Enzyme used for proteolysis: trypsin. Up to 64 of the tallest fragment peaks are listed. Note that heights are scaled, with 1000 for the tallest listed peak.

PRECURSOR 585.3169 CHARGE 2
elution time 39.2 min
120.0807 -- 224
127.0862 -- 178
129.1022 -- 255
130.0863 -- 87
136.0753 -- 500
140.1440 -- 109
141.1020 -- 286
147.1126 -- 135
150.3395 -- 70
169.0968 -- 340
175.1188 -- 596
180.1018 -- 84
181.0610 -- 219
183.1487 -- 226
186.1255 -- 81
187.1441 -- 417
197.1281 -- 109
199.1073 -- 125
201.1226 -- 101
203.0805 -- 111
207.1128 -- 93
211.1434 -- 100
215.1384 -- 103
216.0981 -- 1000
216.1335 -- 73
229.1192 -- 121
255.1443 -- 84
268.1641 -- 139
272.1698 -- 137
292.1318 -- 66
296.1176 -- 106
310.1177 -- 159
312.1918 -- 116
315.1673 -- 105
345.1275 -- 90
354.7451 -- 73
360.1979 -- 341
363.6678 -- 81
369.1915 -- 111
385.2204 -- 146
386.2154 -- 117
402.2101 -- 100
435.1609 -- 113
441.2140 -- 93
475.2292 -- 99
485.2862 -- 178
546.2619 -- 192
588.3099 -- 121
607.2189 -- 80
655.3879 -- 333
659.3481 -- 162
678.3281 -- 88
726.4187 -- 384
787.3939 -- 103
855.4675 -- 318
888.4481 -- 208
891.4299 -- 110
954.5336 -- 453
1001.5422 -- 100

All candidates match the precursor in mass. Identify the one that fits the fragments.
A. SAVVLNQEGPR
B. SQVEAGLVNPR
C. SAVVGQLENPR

B fits best. A count of matched b and y ions gives 2 for A, 10 for B and 4 for C.

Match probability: 99%
Ions assigned: 175.1188 = y1 | 216.0981 = b2 | 255.1443 = y2-NH3 | 272.1698 = y2 | 315.1673 = b3 | 369.1915 = y3-NH3 | 386.2154 = y3 | 485.2862 = y4 | 655.3879 = y6 | 726.4187 = y7 | 855.4675 = y8 | 954.5336 = y9